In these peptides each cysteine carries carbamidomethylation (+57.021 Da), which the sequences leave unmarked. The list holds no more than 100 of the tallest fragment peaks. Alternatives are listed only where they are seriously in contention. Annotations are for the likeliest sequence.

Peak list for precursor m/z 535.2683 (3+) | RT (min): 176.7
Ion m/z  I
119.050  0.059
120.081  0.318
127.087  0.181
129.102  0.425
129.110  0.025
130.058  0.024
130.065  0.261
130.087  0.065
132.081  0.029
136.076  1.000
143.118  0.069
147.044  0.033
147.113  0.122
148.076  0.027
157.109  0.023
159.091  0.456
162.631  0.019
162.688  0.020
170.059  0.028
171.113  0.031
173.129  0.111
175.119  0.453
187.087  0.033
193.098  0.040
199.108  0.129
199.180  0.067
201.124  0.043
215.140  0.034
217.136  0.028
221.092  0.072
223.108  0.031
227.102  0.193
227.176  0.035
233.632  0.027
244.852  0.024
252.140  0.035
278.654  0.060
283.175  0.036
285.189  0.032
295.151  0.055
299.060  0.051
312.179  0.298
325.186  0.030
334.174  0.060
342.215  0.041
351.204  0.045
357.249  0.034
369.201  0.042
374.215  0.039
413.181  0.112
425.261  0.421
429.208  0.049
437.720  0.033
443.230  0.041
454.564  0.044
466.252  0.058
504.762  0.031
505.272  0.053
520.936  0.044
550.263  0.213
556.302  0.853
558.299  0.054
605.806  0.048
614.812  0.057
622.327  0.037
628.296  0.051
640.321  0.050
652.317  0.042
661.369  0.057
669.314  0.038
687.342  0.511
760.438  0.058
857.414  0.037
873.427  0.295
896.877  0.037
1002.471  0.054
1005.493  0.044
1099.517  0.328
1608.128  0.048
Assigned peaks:
| m/z | ion |
|---|---|
| 136.08 | Y immonium |
| 143.12 | internal-GI-28 |
| 157.11 | y1-18 |
| 159.09 | W immonium |
| 171.11 | internal-GI |
| 175.12 | y1 |
| 199.11 | internal-PE-28 |
| 227.10 | internal-PE |
| 278.65 | y4^2+ |
| 295.15 | y2-17 |
| 312.18 | y2 |
| 413.18 | internal-PEW |
| 425.26 | y3 |
| 505.27 | b4 |
| 550.26 | y8^2+ |
| 556.30 | y4 |
| 687.34 | y5 |
| 873.43 | y6 |
| 1002.47 | y7 |
| 1099.52 | y8 |
Peptide candidates:
1) (+43.01)-YGIKPEWMMIHR	fairly high
2) YGIK(+43.01)PEWMMIHR	very low
Calculated mass: 1602.7799 Da; Precursor error: +2.0 ppm; Bond coverage: 8 of 11; Precursor neutral mass: 1602.783 Da

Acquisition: The biological material was derived from Homo sapiens. Conditions of this sample: strain: LoVo. Digestion was done with trypsin. Fragment ions were generated by HCD.